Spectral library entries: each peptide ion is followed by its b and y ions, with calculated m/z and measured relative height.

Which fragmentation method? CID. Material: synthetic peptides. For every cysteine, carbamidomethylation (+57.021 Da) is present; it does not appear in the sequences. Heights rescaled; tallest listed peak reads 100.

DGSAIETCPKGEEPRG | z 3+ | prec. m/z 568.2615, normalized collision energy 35
165.100 1 y_3 2+
173.056 1 b_2
232.140 1 y_2
260.088 1 b_3
294.143 1 y_5 2+
329.193 2 y_3
331.125 3 b_4
435.227 1 y_8 2+
444.209 5 b_5
458.236 5 y_4
515.243 18 y_9 2+
530.242 42 b_10 2+
558.753 100 b_11 2+
587.278 2 y_5
623.274 2 b_12 2+
630.288 12 y_11 2+
644.300 7 y_6
674.299 2 b_7
686.830 10 y_12 2+
687.796 4 b_13 2+
722.348 3 y_13 2+
736.322 1 b_14 2+
765.865 4 y_14 2+
772.395 2 y_7
794.375 2 y_15 2+
814.373 1 b_15 2+
834.330 1 b_8
869.448 1 y_8
931.383 3 b_9
1029.478 1 y_9

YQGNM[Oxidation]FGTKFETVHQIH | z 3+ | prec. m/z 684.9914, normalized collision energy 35
267.643 1 y_4 2+
269.161 1 y_2
292.129 8 b_2
317.177 1 y_5 2+
349.151 1 b_3
367.701 1 y_6 2+
397.219 1 y_3
432.222 1 y_7 2+
463.194 1 b_4
505.756 2 y_8 2+
534.278 5 y_4
569.804 2 y_9 2+
595.769 3 b_10 2+
610.229 1 b_5
620.328 17 y_10 2+
633.347 4 y_5
648.838 3 y_11 2+
660.290 2 b_11 2+
710.814 1 b_12 2+
722.373 3 y_12 2+
734.394 5 y_6
757.297 1 b_6
760.348 1 b_13 2+
795.890 2 y_13 2+
814.319 1 b_7
828.877 3 b_14 2+
852.912 4 y_14 2+
863.437 3 y_7
881.422 100 y_15 2+
892.907 6 b_15 2+
915.367 1 b_8
945.452 2 y_16 2+
949.449 23 b_16 2+
1010.505 2 y_8
1043.462 1 b_9
1138.600 1 y_9
1190.530 1 b_10
1239.648 1 y_10
1296.670 1 y_11
1319.573 1 b_11
1420.620 1 b_12
1519.689 1 b_13
1590.773 1 y_13

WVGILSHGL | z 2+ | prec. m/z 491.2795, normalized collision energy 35
189.123 1 y_2
207.111 1 y_4 2+
286.155 29 b_2
320.195 1 y_6 2+
326.182 3 y_3
343.176 3 b_3
397.221 1 b_7 2+
398.240 1 y_8 2+
413.214 8 y_4
425.732 3 b_8 2+
456.261 9 b_4
526.298 20 y_5
569.345 4 b_5
639.382 4 y_6
656.377 1 b_6
696.404 100 y_7
793.436 1 b_7
795.472 3 y_8
850.457 1 b_8

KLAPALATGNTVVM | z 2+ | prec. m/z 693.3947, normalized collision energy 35
242.186 1 b_2
249.127 15 y_2
313.223 11 b_3
348.195 1 y_3
410.276 1 b_4
412.255 3 b_9 2+
449.243 1 y_4
469.277 1 b_10 2+
481.313 4 b_5
519.801 4 b_11 2+
563.286 4 y_5
569.335 26 b_12 2+
594.397 15 b_6
618.869 100 b_13 2+
620.307 5 y_6
665.434 21 b_7
721.355 9 y_7
766.482 7 b_8
792.392 10 y_8
823.504 2 b_9
905.476 3 y_9
937.547 3 b_10
976.513 1 y_10
1038.594 5 b_11
1073.566 18 y_11
1137.663 47 b_12
1144.603 4 y_12
1236.731 4 b_13
1257.687 1 y_13

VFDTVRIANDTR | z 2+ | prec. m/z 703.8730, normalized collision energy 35
247.144 1 b_2
276.167 47 y_2
345.182 1 y_6 2+
362.171 1 b_3
391.194 1 y_3
416.240 1 b_7 2+
423.233 1 y_7 2+
463.219 1 b_4
472.767 1 y_8 2+
505.237 1 y_4
508.780 1 b_9 2+
523.291 11 y_9 2+
562.287 1 b_5
566.293 1 b_10 2+
576.274 2 y_5
580.805 1 y_10 2+
616.817 1 b_11 2+
654.339 1 y_11 2+
689.358 2 y_6
718.388 1 b_6
831.472 1 b_7
845.459 1 y_7
902.509 1 b_8
944.527 1 y_8
1016.552 1 b_9
1045.575 1 y_9
1131.579 100 b_10
1160.602 1 y_10
1232.627 2 b_11

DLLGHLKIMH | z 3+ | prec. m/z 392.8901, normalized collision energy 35
144.062 1 y_2 2+
156.077 6 y_1
229.118 17 b_2
264.652 1 y_4 2+
268.645 1 b_5 2+
287.117 1 y_2
321.194 2 y_5 2+
325.187 1 b_6 2+
342.202 3 b_3
389.235 1 b_7 2+
389.723 1 y_6 2+
399.224 1 b_4
400.201 1 y_3
418.234 45 y_7 2+
445.777 1 b_8 2+
474.776 100 y_8 2+
511.297 3 b_9 2+
528.296 1 y_4
531.318 2 y_9 2+
536.283 4 b_5
641.380 1 y_5
649.367 1 b_6
777.462 1 b_7
778.439 1 y_6
835.461 1 y_7
890.546 1 b_8

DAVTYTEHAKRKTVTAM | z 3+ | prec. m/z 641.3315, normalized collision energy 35
187.071 8 b_2
221.095 2 y_2
286.140 13 b_3
322.143 1 y_3
325.681 1 y_6 2+
387.187 9 b_4
421.212 1 y_4
467.779 2 y_8 2+
522.259 1 y_5
550.251 4 b_5
650.354 1 y_6
651.298 1 b_6
686.872 46 y_12 2+
700.868 2 b_12 2+
751.392 2 b_13 2+
768.404 100 y_13 2+
780.341 1 b_7
806.455 3 y_7
851.450 18 b_15 2+
868.462 89 y_15 2+
886.968 24 b_16 2+
903.980 1 y_16 2+
917.400 2 b_8
934.550 1 y_8
988.437 1 b_9
1005.587 1 y_9
1116.532 1 b_10
1142.646 1 y_10
1271.689 1 y_11
1272.633 1 b_11
1372.737 1 y_12
1535.800 1 y_13

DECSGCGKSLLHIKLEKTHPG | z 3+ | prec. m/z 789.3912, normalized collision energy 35
245.077 4 b_2
270.150 3 y_5 2+
310.151 7 y_3
391.214 3 y_7 2+
405.107 4 b_3
411.199 9 y_4
455.261 5 y_8 2+
491.174 4 b_9 2+
492.139 5 b_4
511.803 6 y_9 2+
539.294 12 y_5
549.161 3 b_5
580.333 9 y_10 2+
604.258 9 b_11 2+
668.336 20 y_6
672.787 36 b_12 2+
693.417 7 y_12 2+
709.192 13 b_6
729.329 27 b_13 2+
781.420 51 y_7
793.377 3 b_14 2+
829.491 7 y_15 2+
849.919 5 b_15 2+
894.308 4 b_8
909.506 32 y_16 2+
909.515 32 y_8
914.440 18 b_16 2+
938.017 21 y_17 2+
978.487 12 b_17 2+
981.533 38 y_18 2+
1022.599 20 y_9
1029.011 8 b_18 2+
1061.548 20 y_19 2+
1094.424 10 b_10
1097.541 100 b_19 2+
1146.067 2 b_20 2+
1159.658 3 y_10
1207.508 12 b_11
1344.567 5 b_12
1457.651 2 b_13
1472.858 1 y_13
1585.746 1 b_14

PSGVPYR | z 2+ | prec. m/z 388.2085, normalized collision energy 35
175.119 3 y_1
185.092 21 b_2
242.114 7 b_3
267.655 1 y_4 2+
296.166 1 y_5 2+
338.182 1 y_2
339.682 1 y_6 2+
341.182 45 b_4
435.235 100 y_3
438.235 1 b_5
534.303 5 y_4
591.325 72 y_5
601.298 2 b_6
678.357 54 y_6